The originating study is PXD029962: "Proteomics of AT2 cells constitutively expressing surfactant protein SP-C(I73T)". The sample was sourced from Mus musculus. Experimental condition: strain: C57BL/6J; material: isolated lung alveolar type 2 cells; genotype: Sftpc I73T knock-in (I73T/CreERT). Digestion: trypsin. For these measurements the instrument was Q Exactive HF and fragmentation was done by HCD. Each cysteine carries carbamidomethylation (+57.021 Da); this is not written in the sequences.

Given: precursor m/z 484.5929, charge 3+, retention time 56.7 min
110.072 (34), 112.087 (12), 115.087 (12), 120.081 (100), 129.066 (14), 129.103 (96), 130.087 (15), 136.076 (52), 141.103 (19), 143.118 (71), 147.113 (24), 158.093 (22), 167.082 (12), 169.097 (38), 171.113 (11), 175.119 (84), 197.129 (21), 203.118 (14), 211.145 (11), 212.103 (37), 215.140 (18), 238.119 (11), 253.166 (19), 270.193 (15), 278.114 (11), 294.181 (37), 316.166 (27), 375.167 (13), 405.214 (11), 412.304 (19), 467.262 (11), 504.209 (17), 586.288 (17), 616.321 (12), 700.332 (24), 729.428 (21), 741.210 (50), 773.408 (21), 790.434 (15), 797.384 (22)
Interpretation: KSPAFMPFSAGRR [uncertain]
Measured neutral mass: 1450.757 Da
Identified fragments: {"112.087": "immonium R-NH3", "120.081": "immonium F", "158.093": "y1-NH3", "175.119": "y1", "316.166": "internal PAF", "616.321": "internal PFSAGR", "773.408": "y7-NH3", "790.434": "y7"}